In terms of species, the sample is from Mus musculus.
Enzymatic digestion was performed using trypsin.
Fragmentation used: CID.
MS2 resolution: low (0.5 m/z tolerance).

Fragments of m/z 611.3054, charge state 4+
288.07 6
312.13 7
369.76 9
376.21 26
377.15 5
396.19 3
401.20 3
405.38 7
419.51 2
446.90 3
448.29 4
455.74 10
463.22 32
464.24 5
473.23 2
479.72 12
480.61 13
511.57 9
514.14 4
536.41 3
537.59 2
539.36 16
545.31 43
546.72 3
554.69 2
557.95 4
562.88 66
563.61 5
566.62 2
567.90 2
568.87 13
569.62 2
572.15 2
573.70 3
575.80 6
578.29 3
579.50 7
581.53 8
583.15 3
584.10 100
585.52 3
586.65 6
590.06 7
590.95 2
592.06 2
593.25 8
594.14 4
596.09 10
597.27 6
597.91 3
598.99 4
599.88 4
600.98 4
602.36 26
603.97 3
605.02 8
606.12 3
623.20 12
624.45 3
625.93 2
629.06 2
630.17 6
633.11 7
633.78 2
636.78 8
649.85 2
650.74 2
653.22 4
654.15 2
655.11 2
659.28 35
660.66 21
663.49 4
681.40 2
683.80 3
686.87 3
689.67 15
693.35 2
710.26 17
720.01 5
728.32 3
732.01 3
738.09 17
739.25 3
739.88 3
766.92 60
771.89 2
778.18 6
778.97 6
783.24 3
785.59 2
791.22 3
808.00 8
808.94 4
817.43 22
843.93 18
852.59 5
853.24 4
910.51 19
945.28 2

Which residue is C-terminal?
That is lysine (K).

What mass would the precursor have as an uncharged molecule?
Computed: 2441.192 Da. Method: (m/z − 1.00728) × 4.

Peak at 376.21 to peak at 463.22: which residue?
The gap amounts to 87.01; the matching residue is serine (S) at residue mass 87.03.

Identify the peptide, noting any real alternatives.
{"(tmt)-DNEHIFSAEFITADC(cam)SK(tmt)": "99%"}

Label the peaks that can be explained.
y4^2+ (369.76), y1 (376.21), y1 isotope (377.15), y6^2+ (455.74), y2 (463.22), y2 isotope (464.24), y3 (623.20), b9^2+ (636.78), b10^2+ (710.26), y4 (738.09), y4 isotope (739.25), b11^2+ (766.92), b12^2+ (817.43), b13-H2O^2+ (843.93), y6 or b14^2+ (910.51)

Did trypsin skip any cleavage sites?
It has none.